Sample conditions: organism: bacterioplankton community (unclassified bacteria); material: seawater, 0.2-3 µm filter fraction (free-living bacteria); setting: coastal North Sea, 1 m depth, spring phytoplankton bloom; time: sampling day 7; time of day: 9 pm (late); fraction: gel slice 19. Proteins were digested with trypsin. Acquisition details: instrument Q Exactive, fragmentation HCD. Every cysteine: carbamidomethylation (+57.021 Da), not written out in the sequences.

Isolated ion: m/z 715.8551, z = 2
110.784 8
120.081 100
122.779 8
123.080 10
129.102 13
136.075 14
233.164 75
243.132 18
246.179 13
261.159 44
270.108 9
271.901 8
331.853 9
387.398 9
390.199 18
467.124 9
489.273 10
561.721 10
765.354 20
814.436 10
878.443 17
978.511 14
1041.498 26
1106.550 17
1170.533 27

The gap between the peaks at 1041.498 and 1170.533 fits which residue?
The gap equals 129.035 and corresponds to glutamate (E), which has a residue mass of 129.043.

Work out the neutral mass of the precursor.
Computed: 1429.696 Da. Method: (m/z − 1.00728) × 2.

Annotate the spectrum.
y(2) 246.179; y(4) 489.273; y(6) 765.354; y(7) 878.443; y(8) 1041.498; y(9) 1170.533; b(2) 261.159; b(3) 390.199; y(1)-18 129.102; y(7)-64 814.436; y(9)-64 1106.550; a(2) 233.164; int(LE) 243.132; imm. F 120.081; imm. Y 136.075

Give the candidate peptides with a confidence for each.
FLEYLEM[Oxidation]GWVK 99%

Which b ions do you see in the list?
b2 and b3.

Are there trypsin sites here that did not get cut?
No site was missed.